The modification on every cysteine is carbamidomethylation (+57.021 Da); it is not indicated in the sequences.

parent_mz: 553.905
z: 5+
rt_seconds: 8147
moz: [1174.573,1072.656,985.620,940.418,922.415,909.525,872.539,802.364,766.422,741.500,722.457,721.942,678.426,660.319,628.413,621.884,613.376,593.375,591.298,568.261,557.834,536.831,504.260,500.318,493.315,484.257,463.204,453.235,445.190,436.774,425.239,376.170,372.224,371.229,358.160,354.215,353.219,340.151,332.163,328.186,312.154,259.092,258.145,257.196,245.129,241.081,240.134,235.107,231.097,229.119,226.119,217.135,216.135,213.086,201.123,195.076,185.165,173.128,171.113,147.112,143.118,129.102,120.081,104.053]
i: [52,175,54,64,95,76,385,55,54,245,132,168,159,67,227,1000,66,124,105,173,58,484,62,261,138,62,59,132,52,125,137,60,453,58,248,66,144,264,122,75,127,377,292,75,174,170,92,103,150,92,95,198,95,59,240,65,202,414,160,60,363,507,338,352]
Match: EEVIDFSKPFMSLGISIMIKKPQK
Chance of being right: 99%
Formula: C127H209N29O35S2
Intensity explained: 86%
Bond coverage: 15 of 23
Annotation: y1 +K = 147.112, y3 +PQ = 372.224, y4 +K = 500.318, y5 +K = 628.413, y6 +I = 741.500, y7 +M = 872.539, y7++ = 436.774, y8 +I = 985.620, y8++ = 493.315, y9 +S = 1072.656, y9++ = 536.831, y10++ +I = 593.375, y11++ +G = 621.884, y12++ +L = 678.426, y13++ +S = 721.942, y16++ +PFM = 909.525, b2 +EE = 259.092, b3 +V = 358.160, y1-H2O = 129.102, y2-NH3 = 258.145, y3-H2O = 354.215, y11-NH3++ = 613.376, b2-H2O = 241.081, b3-H2O = 340.151, b4-H2O = 453.235, b5-H2O = 568.261, b7-H2O = 802.364, b10-H2O = 1174.573, a2 = 231.097, internal LG-CO = 143.118, internal LG = 171.113, internal SL-CO = 173.128, internal SL = 201.123, internal SK = 216.135, internal PF-CO = 217.135, internal PQ = 226.119, internal EV = 229.119, internal FS = 235.107, internal PF = 245.129, internal KK = 257.196, internal VID = 328.186, internal MSL = 332.163, internal SLGI = 371.229, internal PFM = 376.170, internal PFMS = 463.204, Imm-M = 104.053, Imm-F = 120.081

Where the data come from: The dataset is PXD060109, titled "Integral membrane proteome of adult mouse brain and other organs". organism=Mus musculus. Experimental condition: genotype: wild type; material: forebrain; extract: integral membrane fraction (carbonate-extracted); time: adult. Digestion: trypsin.